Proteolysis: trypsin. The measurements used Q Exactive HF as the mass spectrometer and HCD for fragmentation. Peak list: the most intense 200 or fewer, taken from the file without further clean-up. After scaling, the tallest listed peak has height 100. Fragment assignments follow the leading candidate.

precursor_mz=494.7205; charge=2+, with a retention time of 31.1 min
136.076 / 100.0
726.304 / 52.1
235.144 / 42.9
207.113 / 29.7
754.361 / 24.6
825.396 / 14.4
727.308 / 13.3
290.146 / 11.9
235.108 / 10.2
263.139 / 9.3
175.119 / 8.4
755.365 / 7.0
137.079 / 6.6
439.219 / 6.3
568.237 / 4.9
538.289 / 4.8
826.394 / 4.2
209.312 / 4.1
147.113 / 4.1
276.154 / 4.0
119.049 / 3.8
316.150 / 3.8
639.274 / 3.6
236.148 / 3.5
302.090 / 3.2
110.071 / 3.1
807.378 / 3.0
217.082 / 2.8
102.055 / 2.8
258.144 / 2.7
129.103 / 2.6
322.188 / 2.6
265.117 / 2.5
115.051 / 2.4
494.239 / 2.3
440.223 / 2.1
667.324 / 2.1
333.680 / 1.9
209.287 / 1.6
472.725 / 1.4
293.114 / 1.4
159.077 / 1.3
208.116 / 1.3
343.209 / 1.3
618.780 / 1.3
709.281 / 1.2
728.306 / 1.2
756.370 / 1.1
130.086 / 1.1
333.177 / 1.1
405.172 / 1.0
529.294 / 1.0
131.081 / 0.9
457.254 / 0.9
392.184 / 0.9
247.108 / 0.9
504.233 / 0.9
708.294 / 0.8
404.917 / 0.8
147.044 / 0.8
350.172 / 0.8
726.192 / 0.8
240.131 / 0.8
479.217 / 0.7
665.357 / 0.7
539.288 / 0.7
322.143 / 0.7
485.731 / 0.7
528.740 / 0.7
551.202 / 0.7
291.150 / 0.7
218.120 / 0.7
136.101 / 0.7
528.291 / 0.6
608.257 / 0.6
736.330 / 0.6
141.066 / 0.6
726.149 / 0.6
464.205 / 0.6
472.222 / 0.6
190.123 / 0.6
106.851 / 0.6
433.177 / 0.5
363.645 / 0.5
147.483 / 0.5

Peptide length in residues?
8 residues in total.

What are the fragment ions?
y1	175.12
y2	290.15
y3	405.17
y4	568.24
y5	639.27
y6	726.30
b2	263.14
b3	350.17
y6-H2O	708.29
y6-NH3	709.28
a2	235.14
int(SA-CO)	131.08
int(SA-H2O)	141.07
int(SA)	159.08
int(VSA)	258.14
imm Y	136.08
imm Y M+1	137.08
a2 M+1	236.15
y2 M+1	291.15
y6 M+1	727.31
y6 M+2	728.31

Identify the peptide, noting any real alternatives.
- YVSAYDDR - 99%
Apparently also in the isolation window: YASEVYEK, 2+, precursor 494.73. Ions: y1 147.11, b2 235.11, y2 276.15, y3 439.22, y4 538.29, y6 754.36, y7 825.40